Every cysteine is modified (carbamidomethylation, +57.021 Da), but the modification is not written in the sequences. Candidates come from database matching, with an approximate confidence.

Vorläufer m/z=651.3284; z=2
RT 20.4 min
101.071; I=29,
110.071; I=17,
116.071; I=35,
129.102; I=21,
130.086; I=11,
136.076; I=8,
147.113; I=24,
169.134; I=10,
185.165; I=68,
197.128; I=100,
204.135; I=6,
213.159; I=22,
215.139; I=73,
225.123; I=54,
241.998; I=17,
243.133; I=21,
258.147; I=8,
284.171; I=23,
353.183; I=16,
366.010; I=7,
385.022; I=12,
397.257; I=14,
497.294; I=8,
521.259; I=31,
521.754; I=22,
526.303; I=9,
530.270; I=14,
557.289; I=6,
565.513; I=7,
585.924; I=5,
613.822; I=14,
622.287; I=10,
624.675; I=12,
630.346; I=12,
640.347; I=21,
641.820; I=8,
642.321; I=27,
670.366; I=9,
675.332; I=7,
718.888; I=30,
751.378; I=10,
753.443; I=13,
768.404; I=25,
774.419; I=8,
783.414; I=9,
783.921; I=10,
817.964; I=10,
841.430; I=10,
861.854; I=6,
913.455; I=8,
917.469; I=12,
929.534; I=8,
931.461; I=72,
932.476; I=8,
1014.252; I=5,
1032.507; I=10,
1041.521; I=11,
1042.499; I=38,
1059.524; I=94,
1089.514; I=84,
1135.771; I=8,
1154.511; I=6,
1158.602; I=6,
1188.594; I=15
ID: [Acetyl]-TVQYQNELHK
Confidence: high
Close rivals: none
Modifications: acetylation on the N-terminus | Elemental formula: C57H88N16O19 | Precursor mass error: +0.8 ppm | Share of listed intensity explained: 55% | Cleavages seen: 9 of 9 | Species: Homo sapiens | Precursor neutral mass: 1300.642 Da
Matched peaks: y8 1059.524; a2 215.139; y7 931.461; b2-H2O 225.123; y8-NH3 1042.499; a1 116.071; y8-H2O++ 521.259; Imm-Q 101.071; precursor-H2O++ 642.321; y6 768.404; y1 147.113; y2 284.171; y8-NH3++ 521.754; y1-H2O 129.102; y5 640.347; b2 243.133; Imm-H 110.071; b3-H2O 353.183; y8++ 530.270; y3 397.257; y1-NH3 130.086; y8-H2O 1041.521; y6-NH3 751.378; y4 526.303; y7-H2O 913.455; Imm-Y 136.076; y9 1158.602

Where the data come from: Species: Homo sapiens. The digesting enzyme was trypsin. Ions fragmented via HCD.